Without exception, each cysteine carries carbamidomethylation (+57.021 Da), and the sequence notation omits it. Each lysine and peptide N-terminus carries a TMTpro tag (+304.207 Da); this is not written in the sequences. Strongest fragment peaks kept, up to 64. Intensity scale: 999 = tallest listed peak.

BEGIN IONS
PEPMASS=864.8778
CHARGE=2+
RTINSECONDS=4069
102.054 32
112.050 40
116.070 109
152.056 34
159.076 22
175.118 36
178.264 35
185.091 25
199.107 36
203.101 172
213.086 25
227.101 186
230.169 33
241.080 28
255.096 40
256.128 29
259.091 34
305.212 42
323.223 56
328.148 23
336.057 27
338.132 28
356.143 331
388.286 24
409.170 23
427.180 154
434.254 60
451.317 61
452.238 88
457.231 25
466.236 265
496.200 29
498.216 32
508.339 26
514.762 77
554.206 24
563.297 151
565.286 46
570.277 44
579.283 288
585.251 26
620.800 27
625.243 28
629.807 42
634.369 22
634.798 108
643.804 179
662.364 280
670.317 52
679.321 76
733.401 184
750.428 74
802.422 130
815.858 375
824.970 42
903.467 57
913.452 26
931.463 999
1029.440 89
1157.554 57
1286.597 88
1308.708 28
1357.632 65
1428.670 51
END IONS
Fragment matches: 116.070 (y1 +P), 203.101 (y2 +S), 434.254 (b1 +E), 563.297 (b2 +E), 662.364 (b3 +V), 733.401 (b4 +A), 1029.440 (b6 +S(+79.97)E), 185.091 (y2-H2O), 256.128 (y3-H2O), 585.251 (y6-H2O), 802.422 (b5-H3PO4), 931.463 (b6-H3PO4), 1157.554 (b8-H3PO4), 1286.597 (b9-H3PO4), 1357.632 (b10-H3PO4), 1428.670 (b11-H3PO4), 634.369 (a3), 159.076 (internal-AS), 199.107 (internal-EP-CO), 227.101 (internal-EP), 241.080 (internal-EE-H2O), 259.091 (internal-EE), 338.132 (internal-EPE-H2O), 356.143 (internal-EPE), 427.180 (internal-PEEA), 498.216 (internal-PEEAA), 102.054 (imm. E), 305.212 (cleaved tag)
Shortlist:
  EEVAS(+79.97)EPEEAASP (99%)
Mods: phosphorylation on S5 | Calculated monoisotopic mass: 1727.7463 Da | Explained intensity: 58% | Precursor neutral mass: 1727.741 Da | Termini: one end was not made by the enzyme | Stretches of unproven order: S5-E6, P7-A11

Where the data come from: Recorded for this sample: fraction: 1. The digest was prepared with trypsin. The data were collected using HCD fragmentation.